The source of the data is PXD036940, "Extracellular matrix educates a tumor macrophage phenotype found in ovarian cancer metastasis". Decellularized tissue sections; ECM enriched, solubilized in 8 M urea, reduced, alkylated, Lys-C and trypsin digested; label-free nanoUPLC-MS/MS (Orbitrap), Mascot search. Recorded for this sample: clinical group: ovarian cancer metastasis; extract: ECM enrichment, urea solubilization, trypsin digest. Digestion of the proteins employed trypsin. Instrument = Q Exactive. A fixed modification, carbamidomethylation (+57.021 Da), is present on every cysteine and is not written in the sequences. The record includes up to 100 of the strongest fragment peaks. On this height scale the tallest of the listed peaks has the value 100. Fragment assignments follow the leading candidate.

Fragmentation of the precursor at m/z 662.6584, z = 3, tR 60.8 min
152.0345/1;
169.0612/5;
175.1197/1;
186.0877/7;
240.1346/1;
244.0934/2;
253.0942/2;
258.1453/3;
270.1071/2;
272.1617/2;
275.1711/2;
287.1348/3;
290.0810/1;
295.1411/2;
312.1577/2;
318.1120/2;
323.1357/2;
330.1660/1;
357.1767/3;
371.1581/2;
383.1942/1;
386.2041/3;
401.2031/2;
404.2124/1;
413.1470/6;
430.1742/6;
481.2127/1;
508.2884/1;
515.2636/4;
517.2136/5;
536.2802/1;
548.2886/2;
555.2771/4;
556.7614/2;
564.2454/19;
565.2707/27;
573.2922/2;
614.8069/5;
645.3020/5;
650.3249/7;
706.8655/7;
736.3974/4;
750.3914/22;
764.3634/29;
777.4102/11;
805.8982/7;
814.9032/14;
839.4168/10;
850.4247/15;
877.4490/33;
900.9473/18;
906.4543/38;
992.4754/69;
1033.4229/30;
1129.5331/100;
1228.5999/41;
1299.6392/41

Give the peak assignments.
1129.53 [y9]; 992.48 [y8]; 1228.60 [y10]; 1299.64 [y11]; 877.45 [y7]; 764.36 [y6]; 565.27 [y9²⁺]; 564.25 [y4]; 900.95 [y16²⁺]; 850.42 [y15²⁺]; 814.90 [y14²⁺]; 650.32 [y11²⁺]; 706.87 [y12²⁺]; 805.90 [y14-H2O²⁺]; 186.09 [b2]; 614.81 [y10²⁺]; 645.30 [y5-H2O]; 169.06 [b2-NH3]; 287.13 [b3]; 386.20 [y3-H2O]; 258.15 [y2-NH3]; 312.16 [internal ESL-H2O]; 275.17 [y2]; 401.20 [internal AESL]; 270.11 [b3-NH3]; 253.09 [internal HN(+0.98)]; 556.76 [y9-NH3²⁺]; 272.16 [internal SLA]; 404.21 [y3]; 290.08 [internal CE]; 330.17 [internal ESL]

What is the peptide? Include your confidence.
GQTAESLAVHN(+0.98)ITVCEQK
Estimated confidence: almost certain